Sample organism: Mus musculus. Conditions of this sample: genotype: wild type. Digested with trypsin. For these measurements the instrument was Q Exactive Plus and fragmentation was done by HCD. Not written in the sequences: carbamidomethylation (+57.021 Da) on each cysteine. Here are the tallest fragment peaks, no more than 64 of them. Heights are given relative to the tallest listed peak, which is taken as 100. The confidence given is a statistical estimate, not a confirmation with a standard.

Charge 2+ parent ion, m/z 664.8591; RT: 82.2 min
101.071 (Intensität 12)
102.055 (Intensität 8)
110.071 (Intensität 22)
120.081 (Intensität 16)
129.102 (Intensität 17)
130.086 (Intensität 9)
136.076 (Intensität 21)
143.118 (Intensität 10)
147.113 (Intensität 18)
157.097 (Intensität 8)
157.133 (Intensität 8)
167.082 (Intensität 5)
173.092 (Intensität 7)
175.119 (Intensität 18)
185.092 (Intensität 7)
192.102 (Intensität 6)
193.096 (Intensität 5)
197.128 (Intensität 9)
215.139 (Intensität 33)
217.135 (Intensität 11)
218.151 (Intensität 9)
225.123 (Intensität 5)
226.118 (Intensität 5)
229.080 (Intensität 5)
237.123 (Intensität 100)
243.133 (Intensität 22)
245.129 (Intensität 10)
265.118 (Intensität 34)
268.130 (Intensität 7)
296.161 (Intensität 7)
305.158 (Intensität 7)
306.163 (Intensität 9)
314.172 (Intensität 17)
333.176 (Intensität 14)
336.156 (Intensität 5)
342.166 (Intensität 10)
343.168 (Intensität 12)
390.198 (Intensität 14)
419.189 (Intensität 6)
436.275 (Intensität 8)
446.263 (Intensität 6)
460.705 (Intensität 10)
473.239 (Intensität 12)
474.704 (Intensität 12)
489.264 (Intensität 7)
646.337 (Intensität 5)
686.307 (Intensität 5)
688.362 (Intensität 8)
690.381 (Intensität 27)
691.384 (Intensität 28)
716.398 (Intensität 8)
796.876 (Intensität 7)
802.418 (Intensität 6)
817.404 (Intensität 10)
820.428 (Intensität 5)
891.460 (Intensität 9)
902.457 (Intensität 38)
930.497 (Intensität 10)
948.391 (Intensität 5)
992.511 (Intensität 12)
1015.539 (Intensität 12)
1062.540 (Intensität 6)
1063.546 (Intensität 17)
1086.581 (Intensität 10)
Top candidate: ELALGENNEVLK
How sure: 0.90
Mods: none
Elemental formula: C57H97N15O21
Mass error: +4.0 ppm
Cleavages seen: 5 of 11
Protein match: Aspartate aminotransferase, mitochondrial (Got2, P05202)
Position in protein: 111-122
Neutral mass: 1327.704 Da
Peptide ends: one end was not made by the enzyme
Explained peaks:
mz,ion
102.055,a1
129.102,y1-H2O
130.086,y1-NH3
147.113,y1
215.139,a2
225.123,b2-H2O
243.133,b2
296.161,b3-H2O
314.172,b3
716.398,y6
902.457,y8
1015.539,y9
1086.581,y10